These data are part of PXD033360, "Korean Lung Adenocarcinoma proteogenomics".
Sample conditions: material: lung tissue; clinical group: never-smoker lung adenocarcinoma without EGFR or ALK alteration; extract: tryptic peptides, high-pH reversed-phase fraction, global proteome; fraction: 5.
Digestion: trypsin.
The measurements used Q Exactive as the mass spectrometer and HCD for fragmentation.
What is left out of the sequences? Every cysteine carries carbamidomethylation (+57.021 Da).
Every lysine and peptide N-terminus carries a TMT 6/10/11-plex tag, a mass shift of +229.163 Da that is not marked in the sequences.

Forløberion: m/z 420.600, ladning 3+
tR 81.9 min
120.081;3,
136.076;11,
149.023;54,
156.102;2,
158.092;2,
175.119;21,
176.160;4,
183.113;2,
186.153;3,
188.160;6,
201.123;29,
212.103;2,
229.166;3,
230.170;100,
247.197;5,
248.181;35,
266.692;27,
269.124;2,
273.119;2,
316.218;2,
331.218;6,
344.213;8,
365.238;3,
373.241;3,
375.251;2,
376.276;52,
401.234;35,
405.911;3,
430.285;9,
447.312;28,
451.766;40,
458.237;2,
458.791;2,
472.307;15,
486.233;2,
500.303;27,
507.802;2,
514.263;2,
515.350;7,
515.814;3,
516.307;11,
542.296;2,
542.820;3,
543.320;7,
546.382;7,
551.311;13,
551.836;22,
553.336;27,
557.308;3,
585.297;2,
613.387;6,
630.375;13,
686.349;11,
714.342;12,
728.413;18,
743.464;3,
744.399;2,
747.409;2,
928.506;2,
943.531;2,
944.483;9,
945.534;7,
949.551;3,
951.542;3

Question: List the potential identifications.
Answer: NGVLDRK (confidence 0.99)

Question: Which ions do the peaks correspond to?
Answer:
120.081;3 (none),
136.076;11 (none),
149.023;54 (none),
156.102;2 (none),
158.092;2 (none),
175.119;21 (none),
176.160;4 (none),
183.113;2 (none),
186.153;3 (none),
188.160;6 (none),
201.123;29 (none),
212.103;2 (none),
229.166;3 (none),
230.170;100 (tag ion),
247.197;5 (none),
248.181;35 (none),
266.692;27 (y2^2+),
269.124;2 (none),
273.119;2 (none),
316.218;2 (a1),
331.218;6 (none),
344.213;8 (b1),
365.238;3 (none),
373.241;3 (a2),
375.251;2 (none),
376.276;52 (y1),
401.234;35 (b2),
405.911;3 (none),
430.285;9 (y5^2+),
447.312;28 (none),
451.766;40 (none),
458.237;2 (none),
458.791;2 (y6^2+),
472.307;15 (a3),
486.233;2 (none),
500.303;27 (b3),
507.802;2 (none),
514.263;2 (none),
515.350;7 (y2-NH3),
515.814;3 (none),
516.307;11 (none),
542.296;2 (none),
542.820;3 (none),
543.320;7 (none),
546.382;7 (none),
551.311;13 (none),
551.836;22 (none),
553.336;27 (none),
557.308;3 (none),
585.297;2 (none),
613.387;6 (b4),
630.375;13 (y3-NH3),
686.349;11 (none),
714.342;12 (none),
728.413;18 (b5),
743.464;3 (y4-NH3),
744.399;2 (none),
747.409;2 (none),
928.506;2 (none),
943.531;2 (none),
944.483;9 (none),
945.534;7 (none),
949.551;3 (none),
951.542;3 (none)

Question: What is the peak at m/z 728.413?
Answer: Peak m/z 728.413 -> b5: the first 5 residues (NGVLD), charge 1+.

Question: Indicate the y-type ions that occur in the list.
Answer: y1, y2, y5 and y6.

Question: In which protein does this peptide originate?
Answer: Cingulin-like protein 1 (CGNL1, Q0VF96), residues 127 to 133.

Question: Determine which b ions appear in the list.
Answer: b1, b2, b3, b4 and b5.